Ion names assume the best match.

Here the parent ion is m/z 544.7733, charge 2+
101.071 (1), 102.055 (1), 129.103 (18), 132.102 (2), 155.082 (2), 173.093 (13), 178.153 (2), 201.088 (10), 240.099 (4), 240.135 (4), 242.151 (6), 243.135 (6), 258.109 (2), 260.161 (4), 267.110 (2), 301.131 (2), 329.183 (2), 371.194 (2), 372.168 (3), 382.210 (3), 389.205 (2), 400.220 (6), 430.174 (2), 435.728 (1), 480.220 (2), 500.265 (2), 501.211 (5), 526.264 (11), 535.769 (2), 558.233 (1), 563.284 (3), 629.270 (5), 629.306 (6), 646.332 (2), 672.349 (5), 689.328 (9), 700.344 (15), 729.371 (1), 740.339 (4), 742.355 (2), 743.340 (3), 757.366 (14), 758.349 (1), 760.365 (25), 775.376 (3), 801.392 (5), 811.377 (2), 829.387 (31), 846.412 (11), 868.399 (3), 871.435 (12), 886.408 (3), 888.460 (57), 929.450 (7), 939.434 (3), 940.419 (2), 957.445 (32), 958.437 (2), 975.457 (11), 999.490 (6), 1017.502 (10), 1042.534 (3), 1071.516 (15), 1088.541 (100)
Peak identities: 132.102 (y1), 260.161 (y2), 389.205 (y3), 526.264 (y4), 689.328 (y5), 760.365 (y6), 888.460 (y7), 1017.502 (y8), 201.088 (b2), 329.183 (b3), 400.220 (b4), 563.284 (b5), 700.344 (b6), 829.387 (b7), 957.445 (b8), 242.151 (y2-H2O), 243.135 (y2-NH3), 371.194 (y3-H2O), 742.355 (y6-H2O), 743.340 (y6-NH3), 871.435 (y7-NH3), 435.728 (y7-H2O++), 999.490 (y8-H2O), 382.210 (b4-H2O), 811.377 (b7-H2O), 939.434 (b8-H2O), 940.419 (b8-NH3), 173.093 (a2), 672.349 (a6), 801.392 (a7), 929.450 (a8), 535.769 (prec-H2O++), 1088.541 (prec), 240.099 (int(EQ-H2O)), 258.109 (int(EQ)), 267.110 (int(HE)), 301.131 (int(YH)), 372.168 (int(AYH)), 430.174 (int(YHE)), 500.265 (int(KAYH)), 501.211 (int(AYHE)), 558.233 (int(YHEQ)), 101.071 (Imm-Q), 102.055 (Imm-E)
Leading candidate: AEKAYHEQL [0.99]
Modifications: none
Elemental formula: C48H73N13O16
Theoretical neutral mass: 1087.5298 Da
Bond coverage: 8 of 8
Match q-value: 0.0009
Observed mass: 1087.532 Da
Order taken from the database: none

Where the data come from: The sample originates from Homo sapiens. Sample conditions: strain: HCT116; material: colon cancer cells. These peptides were analyzed without prior protease digestion. Measured on Orbitrap Fusion Lumos.